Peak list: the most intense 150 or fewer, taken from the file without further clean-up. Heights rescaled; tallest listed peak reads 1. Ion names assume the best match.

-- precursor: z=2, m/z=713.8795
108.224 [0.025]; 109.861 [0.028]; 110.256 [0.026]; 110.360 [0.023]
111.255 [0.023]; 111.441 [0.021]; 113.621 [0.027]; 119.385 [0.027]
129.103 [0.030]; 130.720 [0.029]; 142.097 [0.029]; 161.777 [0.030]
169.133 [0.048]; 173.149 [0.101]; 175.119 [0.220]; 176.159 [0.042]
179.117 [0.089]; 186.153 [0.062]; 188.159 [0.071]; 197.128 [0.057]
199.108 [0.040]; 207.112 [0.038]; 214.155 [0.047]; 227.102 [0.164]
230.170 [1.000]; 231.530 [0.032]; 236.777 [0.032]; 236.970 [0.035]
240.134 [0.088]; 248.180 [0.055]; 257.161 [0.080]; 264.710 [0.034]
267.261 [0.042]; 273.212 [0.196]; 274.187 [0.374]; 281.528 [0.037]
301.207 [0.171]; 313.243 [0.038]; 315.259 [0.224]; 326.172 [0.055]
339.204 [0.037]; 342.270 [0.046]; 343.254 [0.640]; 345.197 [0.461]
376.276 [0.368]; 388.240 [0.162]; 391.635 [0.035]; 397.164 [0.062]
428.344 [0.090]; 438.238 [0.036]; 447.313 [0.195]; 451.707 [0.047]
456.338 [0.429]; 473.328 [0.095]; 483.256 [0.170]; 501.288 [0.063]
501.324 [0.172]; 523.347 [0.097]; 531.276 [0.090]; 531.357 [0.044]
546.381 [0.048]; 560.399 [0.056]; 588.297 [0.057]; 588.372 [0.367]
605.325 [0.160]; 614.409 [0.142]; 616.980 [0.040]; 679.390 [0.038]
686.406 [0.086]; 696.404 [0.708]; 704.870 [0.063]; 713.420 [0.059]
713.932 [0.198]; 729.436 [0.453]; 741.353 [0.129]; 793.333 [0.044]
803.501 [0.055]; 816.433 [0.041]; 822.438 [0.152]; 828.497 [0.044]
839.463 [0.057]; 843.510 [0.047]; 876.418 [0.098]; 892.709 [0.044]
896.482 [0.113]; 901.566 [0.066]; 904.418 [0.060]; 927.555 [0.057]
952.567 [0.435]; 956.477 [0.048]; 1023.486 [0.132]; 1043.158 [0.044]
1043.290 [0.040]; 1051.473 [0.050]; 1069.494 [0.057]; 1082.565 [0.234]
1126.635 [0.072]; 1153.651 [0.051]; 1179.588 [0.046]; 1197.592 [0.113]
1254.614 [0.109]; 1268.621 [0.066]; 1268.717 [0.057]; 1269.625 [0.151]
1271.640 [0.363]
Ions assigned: 376.276 -> y1, 523.347 -> y2, 686.406 -> y3, 839.463 -> y4, 896.482 -> y5, 1082.565 -> y6, 345.197 -> b1, 531.276 -> b2, 588.297 -> b3, 741.353 -> b4, 904.418 -> b5, 1051.473 -> b6, 822.438 -> y4-NH3, 876.418 -> a5, 1023.486 -> a6, 704.870 -> p-H2O^2+, 230.170 -> intact tag
Hits: {"(+229.16)-DWGH(+15.99)YFK(+229.16)": "90%"}
Modifications: a TMT 6/10/11-plex tag on the N-terminus, oxidation on H4 and a TMT 6/10/11-plex tag on K7
Formula: C63[13C]8H97N13[15N]2O16
Mass error: -0.2 ppm
Explained intensity: 26%
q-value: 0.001
Order taken from the database: none

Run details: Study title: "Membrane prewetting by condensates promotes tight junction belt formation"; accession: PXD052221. Source organism: Canis lupus familiaris. The sample was digested using trypsin. For these measurements the instrument was Orbitrap Fusion Lumos.